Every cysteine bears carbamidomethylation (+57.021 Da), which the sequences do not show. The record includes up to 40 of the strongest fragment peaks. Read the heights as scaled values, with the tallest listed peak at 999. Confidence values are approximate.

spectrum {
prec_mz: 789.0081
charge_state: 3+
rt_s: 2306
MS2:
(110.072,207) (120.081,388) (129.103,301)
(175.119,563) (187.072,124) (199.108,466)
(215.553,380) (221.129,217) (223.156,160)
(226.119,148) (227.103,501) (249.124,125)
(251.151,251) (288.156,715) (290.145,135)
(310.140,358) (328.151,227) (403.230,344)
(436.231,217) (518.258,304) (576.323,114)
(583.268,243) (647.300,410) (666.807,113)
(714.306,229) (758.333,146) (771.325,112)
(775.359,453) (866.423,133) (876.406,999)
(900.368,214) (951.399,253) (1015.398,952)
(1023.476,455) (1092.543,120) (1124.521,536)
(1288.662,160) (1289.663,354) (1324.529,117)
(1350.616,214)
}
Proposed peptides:
1. HLANM[Oxidation]MGEDPETFTQEDIDR, 95%
2. HLANMM[Oxidation]GEDPETFTQEDIDR, 5%
Elemental formula: C97H149N27O38S2; Precursor mass error: +1.1 ppm; Share of listed intensity explained: 81%; Bonds covered: 16 of 19; From protein: Small ribosomal subunit protein uS9m (MRPS9, P82933); Residues: 87-106; Protein's organism: Homo sapiens; Precursor neutral mass: 2364.002 Da; Order not fixed by the main ion series: H1-L2, A3-N4, P10-E11
Assigned peaks for the leading candidate: 876.406: y(7); 1015.398: b(9); 175.119: y(1); 1124.521: y(9); 227.103: internal PE; 199.108: internal PE-CO; 1023.476: y(8); 775.359: y(6); 647.300: y(5); 120.081: Imm-F; 310.140: internal PET-H2O; 403.230: y(3); 518.258: y(4); 951.399: b(9)-CH4SO; 251.151: b(2); 583.268: b(5); 714.306: b(6); 328.151: internal PET; 221.129: internal TF-CO; 436.231: b(4); 900.368: b(8); 1350.616: y(11); 110.072: Imm-H; 223.156: a(2); 758.333: y(6)-NH3; 290.145: y(2); 249.124: internal TF; 187.072: internal GE; 1324.529: b(12)-H2O; 666.807: y(11)-H2O++; 771.325: b(7)

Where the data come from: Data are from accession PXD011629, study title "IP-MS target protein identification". Peptides were generated by digestion with trypsin. The spectra were recorded with HCD fragmentation.